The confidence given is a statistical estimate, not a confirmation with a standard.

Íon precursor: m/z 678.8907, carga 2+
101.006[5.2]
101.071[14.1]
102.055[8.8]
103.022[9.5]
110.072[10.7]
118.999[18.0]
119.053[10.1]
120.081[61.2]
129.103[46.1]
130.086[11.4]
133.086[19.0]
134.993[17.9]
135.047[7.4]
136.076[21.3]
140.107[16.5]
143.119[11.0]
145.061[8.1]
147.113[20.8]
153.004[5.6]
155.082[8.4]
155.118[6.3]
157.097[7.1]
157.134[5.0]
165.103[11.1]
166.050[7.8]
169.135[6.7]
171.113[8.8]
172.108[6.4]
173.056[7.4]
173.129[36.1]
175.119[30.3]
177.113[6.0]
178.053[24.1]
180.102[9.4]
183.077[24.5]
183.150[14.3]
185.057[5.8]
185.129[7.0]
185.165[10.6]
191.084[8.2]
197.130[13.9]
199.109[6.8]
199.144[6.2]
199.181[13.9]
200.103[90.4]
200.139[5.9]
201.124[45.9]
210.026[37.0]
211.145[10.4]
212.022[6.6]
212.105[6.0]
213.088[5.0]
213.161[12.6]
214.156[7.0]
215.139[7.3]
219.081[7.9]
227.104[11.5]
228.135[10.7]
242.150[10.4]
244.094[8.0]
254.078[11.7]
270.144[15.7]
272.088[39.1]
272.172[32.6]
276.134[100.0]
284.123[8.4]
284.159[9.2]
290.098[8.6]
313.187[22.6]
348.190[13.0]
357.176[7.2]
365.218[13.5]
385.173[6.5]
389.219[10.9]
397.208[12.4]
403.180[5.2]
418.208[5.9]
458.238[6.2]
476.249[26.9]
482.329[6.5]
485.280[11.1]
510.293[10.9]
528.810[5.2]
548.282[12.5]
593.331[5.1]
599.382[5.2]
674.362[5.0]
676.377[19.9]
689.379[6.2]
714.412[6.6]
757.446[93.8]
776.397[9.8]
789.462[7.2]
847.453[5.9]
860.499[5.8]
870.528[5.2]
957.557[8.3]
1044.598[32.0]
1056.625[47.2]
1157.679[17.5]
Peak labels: imm. Q at 101.071, imm. E at 102.055, y1-H2O+ at 129.103, y1-NH3+ at 130.086, y1+ at 147.113, a2+ at 172.108, b2-NH3+ at 183.077, b2+ at 200.103, internal PGE at 284.123, b3+ at 313.187, internal IPGE at 397.208, internal PGELL at 510.293, y7+ at 757.446, y8+ at 870.528, y9+ at 957.557, y10+ at 1044.598, y11+ at 1157.679
ID: AQLSSIPGELLTK
Match probability: 99%
Mass error: +0.6 ppm
Cleavages seen: 6 of 12
Protein match: Adenylate cyclase (CYR1, P08678)
Species: Saccharomyces cerevisiae
Neutral mass: 1355.767 Da

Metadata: Organisms in this study: Chlamydomonas reinhardtii and Saccharomyces cerevisiae. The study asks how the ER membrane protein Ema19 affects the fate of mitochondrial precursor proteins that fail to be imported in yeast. Sample details: material: cell lysate; medium: full medium with 2% glucose; extract: GFP-Trap co-immunoprecipitation, on-bead tryptic digest. Peptides were produced with trypsin as the protease. Acquisition instrument: Q Exactive HF. Charge deconvolution was applied to those fragments whose charge was readable.